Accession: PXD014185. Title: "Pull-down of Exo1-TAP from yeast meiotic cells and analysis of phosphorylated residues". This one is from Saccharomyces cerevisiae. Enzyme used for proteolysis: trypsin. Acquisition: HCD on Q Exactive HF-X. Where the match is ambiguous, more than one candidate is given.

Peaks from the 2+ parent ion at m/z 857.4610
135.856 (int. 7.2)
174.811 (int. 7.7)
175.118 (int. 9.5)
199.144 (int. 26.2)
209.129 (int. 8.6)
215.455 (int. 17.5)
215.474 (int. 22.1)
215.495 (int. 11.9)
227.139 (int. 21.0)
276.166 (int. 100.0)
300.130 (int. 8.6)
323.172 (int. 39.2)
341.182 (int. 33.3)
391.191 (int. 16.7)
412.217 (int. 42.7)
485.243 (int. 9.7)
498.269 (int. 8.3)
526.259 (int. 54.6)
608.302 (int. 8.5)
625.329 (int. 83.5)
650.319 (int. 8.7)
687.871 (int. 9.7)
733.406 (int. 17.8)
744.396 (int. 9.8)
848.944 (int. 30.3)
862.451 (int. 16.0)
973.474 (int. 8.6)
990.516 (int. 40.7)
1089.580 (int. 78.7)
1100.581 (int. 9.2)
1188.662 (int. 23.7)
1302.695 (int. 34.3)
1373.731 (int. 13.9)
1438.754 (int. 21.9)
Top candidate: (+26.02)-LSNANVVQETLKDTR 90%
PTMs: an acetaldehyde adduct on the N-terminus; Theoretical neutral mass: 1712.9057 Da; Bonds covered: 11 of 14; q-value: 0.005; Observed mass: 1712.907 Da; Residues the ladder does not order: L1-S2, T10-K12
Matched peaks:
135.856 (int. 7.2) ?
174.811 (int. 7.7) ?
175.118 (int. 9.5) y(1)
199.144 (int. 26.2) a(2)
209.129 (int. 8.6) b(2)-18
215.455 (int. 17.5) ?
215.474 (int. 22.1) ?
215.495 (int. 11.9) ?
227.139 (int. 21.0) b(2)
276.166 (int. 100.0) y(2)
300.130 (int. 8.6) internal NAN
323.172 (int. 39.2) b(3)-18
341.182 (int. 33.3) b(3)
391.191 (int. 16.7) y(3)
412.217 (int. 42.7) b(4)
485.243 (int. 9.7) ?
498.269 (int. 8.3) a(5)
526.259 (int. 54.6) b(5)
608.302 (int. 8.5) b(6)-17
625.329 (int. 83.5) b(6)
650.319 (int. 8.7) ?
687.871 (int. 9.7) ?
733.406 (int. 17.8) y(6)
744.396 (int. 9.8) y(13)^2
848.944 (int. 30.3) precursor-17^2
862.451 (int. 16.0) y(7)
973.474 (int. 8.6) ?
990.516 (int. 40.7) y(8)
1089.580 (int. 78.7) y(9)
1100.581 (int. 9.2) ?
1188.662 (int. 23.7) y(10)
1302.695 (int. 34.3) y(11)
1373.731 (int. 13.9) y(12)
1438.754 (int. 21.9) b(13)